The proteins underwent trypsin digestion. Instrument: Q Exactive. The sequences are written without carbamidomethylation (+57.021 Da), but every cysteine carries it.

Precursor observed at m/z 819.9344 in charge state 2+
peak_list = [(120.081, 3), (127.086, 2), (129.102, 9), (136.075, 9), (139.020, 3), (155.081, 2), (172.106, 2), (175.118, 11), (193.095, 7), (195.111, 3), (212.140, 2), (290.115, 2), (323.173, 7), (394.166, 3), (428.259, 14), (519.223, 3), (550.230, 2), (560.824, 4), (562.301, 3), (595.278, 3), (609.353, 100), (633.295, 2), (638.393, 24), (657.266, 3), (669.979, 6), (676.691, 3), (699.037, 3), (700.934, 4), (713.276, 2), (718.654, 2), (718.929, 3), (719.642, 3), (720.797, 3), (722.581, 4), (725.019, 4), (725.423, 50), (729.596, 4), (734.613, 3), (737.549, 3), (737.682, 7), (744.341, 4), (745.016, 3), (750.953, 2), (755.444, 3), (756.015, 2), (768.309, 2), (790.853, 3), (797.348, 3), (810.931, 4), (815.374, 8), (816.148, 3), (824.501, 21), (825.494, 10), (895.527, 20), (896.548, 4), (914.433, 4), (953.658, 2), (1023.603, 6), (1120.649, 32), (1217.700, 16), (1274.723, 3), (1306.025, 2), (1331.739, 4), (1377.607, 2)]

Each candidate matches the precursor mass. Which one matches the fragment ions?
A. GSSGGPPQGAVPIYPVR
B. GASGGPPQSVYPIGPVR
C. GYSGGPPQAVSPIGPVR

The peptide is GYSGGPPQAVSPIGPVR (C). Matched ions (b and y): 1 for A, 3 for B and 17 for C.

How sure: confident
Fragment annotation: 609.35 = y12++, 725.42 = y7, 1120.65 = y11, 638.39 = y6, 824.50 = y8, 895.53 = y9, 1217.70 = y12, 428.26 = y4, 175.12 = y1, 136.08 = immonium Y, 815.37 = b9, 323.17 = int PPQ, 193.10 = a2, 1023.60 = y10, 560.82 = y11++, 914.43 = b10, 810.93 = parent-H2O++, 744.34 = b8, 1331.74 = y14, 1274.72 = y13, 195.11 = int PP, 797.35 = b9-H2O, 519.22 = b6, 127.09 = int GP-CO, 155.08 = int GP, 290.12 = b3-H2O